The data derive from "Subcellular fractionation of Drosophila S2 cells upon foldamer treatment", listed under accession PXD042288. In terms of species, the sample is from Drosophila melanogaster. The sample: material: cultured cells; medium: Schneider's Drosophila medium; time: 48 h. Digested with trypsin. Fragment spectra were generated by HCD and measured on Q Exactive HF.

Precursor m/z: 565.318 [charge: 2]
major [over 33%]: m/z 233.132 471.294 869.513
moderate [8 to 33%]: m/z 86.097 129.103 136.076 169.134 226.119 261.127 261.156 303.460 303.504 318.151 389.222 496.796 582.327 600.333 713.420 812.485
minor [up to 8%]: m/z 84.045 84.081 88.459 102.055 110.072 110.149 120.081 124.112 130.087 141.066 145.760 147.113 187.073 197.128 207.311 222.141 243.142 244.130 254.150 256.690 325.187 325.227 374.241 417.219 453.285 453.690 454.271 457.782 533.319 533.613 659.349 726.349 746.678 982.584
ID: M(+15.99)IGVIEPINK
Assignment confidence: high, 99%
Explained intensity: 75%; Protein's organism: Drosophila melanogaster; Measured neutral mass: 1128.621 Da
Matched peaks: 84.045 immonium E-H2O, 84.081 immonium K-NH3, 86.097 immonium L/I, 102.055 immonium E, 129.103 y1-H2O, 130.087 y1-NH3, 147.113 y1, 197.128 b2-CH4SO, 233.132 a2, 244.130 y2-NH3, 254.150 b3-CH4SO, 261.127 b2, 261.156 y2, 318.151 b3, 325.187 internal PIN, 374.241 y3, 389.222 a4, 417.219 b4, 453.285 y4-H2O, 454.271 y4-NH3, 471.294 y4, 533.319 prec-CH4SO^2+, 582.327 y5-H2O, 600.333 y5, 659.349 b6, 713.420 y6, 812.485 y7, 869.513 y8, 982.584 y9